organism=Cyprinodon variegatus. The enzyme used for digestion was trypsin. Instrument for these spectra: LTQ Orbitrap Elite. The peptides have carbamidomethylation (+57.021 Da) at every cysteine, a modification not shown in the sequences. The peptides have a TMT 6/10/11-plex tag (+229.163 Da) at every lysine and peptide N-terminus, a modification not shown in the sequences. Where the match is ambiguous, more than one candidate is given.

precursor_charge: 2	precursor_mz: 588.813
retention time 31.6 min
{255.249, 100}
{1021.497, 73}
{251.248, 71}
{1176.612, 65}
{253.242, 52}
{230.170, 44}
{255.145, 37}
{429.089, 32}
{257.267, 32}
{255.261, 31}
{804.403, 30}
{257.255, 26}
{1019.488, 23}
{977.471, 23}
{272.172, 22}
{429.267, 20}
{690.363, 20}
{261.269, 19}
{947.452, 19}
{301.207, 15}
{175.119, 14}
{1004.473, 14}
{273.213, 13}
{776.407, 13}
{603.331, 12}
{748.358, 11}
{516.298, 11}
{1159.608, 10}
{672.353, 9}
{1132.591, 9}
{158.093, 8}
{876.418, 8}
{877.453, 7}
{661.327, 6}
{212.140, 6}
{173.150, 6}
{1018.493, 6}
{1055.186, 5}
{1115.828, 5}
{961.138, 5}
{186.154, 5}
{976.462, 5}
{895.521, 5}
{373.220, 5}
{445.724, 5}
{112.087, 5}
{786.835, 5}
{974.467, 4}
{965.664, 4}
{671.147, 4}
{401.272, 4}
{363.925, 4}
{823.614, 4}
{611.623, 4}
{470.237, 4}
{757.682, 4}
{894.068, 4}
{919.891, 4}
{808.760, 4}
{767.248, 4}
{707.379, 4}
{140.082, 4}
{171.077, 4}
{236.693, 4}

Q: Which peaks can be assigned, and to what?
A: 175.119 (y1 +R); 272.172 (y2 +P); 373.220 (y3 +T); 661.327 (y6 +SSN); 748.358 (y7 +S); 876.418 (y8 +Q); 301.207 (b1 +A); 429.267 (b2 +Q); 516.298 (b3 +S); 603.331 (b4 +S); 690.363 (b5 +S); 804.403 (b6 +N); 158.093 (y1-NH3); 255.145 (y2-NH3); 470.237 (y4-NH3); 672.353 (b5-H2O); 273.213 (a1); 401.272 (a2); 776.407 (a6); 1176.612 (precursor); 112.087 (R-NH3 immonium); 230.170 (whole tag)

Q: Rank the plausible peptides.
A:
* AQSSSNTPR - secure

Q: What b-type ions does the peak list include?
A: b1, b2, b3, b4, b5 and b6.

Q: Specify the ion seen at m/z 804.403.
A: m/z 804.403 corresponds to b6, i.e. the first 6 residues (AQSSSN), charge 1+.